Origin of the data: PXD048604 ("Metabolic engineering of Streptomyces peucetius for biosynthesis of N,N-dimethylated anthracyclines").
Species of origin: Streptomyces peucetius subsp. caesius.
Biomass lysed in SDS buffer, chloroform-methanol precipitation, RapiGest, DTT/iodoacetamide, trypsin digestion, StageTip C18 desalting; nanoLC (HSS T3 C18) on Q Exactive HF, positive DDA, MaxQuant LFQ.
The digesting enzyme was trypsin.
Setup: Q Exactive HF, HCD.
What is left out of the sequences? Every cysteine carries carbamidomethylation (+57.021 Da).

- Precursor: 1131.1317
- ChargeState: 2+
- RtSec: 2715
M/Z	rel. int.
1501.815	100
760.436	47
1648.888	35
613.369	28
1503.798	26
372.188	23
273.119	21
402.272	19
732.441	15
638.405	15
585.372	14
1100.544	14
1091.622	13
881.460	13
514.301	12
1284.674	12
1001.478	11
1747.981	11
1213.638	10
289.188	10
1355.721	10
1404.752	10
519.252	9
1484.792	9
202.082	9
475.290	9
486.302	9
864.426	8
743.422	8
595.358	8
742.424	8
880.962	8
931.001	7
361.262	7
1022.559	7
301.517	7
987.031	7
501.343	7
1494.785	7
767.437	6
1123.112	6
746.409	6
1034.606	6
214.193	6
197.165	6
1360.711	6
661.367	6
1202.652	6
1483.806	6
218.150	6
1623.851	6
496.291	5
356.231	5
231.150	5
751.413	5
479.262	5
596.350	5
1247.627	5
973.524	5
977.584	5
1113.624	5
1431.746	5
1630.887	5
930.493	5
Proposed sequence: KINSAVFPGQQGGPLEHVIAAK - 0.99
Modified residues: none | Share of listed intensity explained: 75% | Cleavages seen: 14 of 21 | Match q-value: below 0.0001 | Protein match: Serine hydroxymethyltransferase (glyA, A0ABY6IGY8) | Taxon: Streptomyces peucetius
Peak assignments: int. NS = 202.082, a2 = 214.193, y2 = 218.150, int. NSA = 273.119, y3 = 289.188, b3 = 356.231, int. NSAV = 372.188, y4 = 402.272, int. LEHV = 479.262, a5 = 486.302, b5-H2O = 496.291, y5 = 501.343, b5 = 514.301, a6 = 585.372, b6-H2O = 595.358, b6-NH3 = 596.350, b6 = 613.369, y6 = 638.405, a7 = 732.441, b7-H2O = 742.424, b7-NH3 = 743.422, y15²⁺ = 751.413, b7 = 760.436, y7 = 767.437, b17²⁺ = 880.962, b17²⁺ iso1 = 881.460, b18²⁺ = 930.493, b18²⁺ iso1 = 931.001, y9 = 977.584, b19²⁺ = 987.031, b20²⁺ = 1022.559, y10 = 1034.606, y11 = 1091.622, y12-NH3 = 1202.652, b13 = 1284.674, y14 = 1404.752, y15-H2O = 1483.806, y15-NH3 = 1484.792, y15 = 1501.815, b16 = 1623.851, y16-H2O = 1630.887, y16 = 1648.888